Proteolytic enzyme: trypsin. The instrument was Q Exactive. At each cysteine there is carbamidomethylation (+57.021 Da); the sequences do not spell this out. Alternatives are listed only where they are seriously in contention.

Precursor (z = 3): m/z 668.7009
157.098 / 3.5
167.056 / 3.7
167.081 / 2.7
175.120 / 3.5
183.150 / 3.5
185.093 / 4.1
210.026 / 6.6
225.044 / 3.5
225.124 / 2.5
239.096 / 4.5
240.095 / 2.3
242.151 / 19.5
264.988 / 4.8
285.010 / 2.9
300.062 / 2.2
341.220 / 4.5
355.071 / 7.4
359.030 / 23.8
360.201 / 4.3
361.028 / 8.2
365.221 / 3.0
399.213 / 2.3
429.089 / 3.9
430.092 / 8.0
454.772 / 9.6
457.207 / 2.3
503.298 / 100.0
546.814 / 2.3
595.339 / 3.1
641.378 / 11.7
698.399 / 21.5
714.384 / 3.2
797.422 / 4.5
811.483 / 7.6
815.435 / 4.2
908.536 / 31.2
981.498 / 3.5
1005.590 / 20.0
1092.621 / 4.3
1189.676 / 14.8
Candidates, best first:
#1 LQVSAGSATPSPPIGPALGQR - 99%
Modifications: none | Molecular formula: C87H146N26O28 | Precursor error: +0.4 ppm | Explained intensity: 76% | Residues the ladder does not order: L1-Q2, S4-A8, P16-L18, G19-Q20
Assigned peaks:
- int PS-CO, 157.098
- int PS-H2O, 167.081
- y_1, 175.120
- int PS, 185.093
- b_2-NH3, 225.124
- b_2, 242.151
- b_3, 341.220
- y_3, 360.201
- int PPIG, 365.221
- y_9²⁺, 454.772
- y_10²⁺, 503.298
- y_11²⁺, 546.814
- y_12²⁺, 595.339
- y_6, 641.378
- y_7, 698.399
- b_8, 714.384
- b_9-H2O, 797.422
- y_8, 811.483
- b_9, 815.435
- y_9, 908.536
- b_11-H2O, 981.498
- y_10, 1005.590
- y_11, 1092.621
- y_12, 1189.676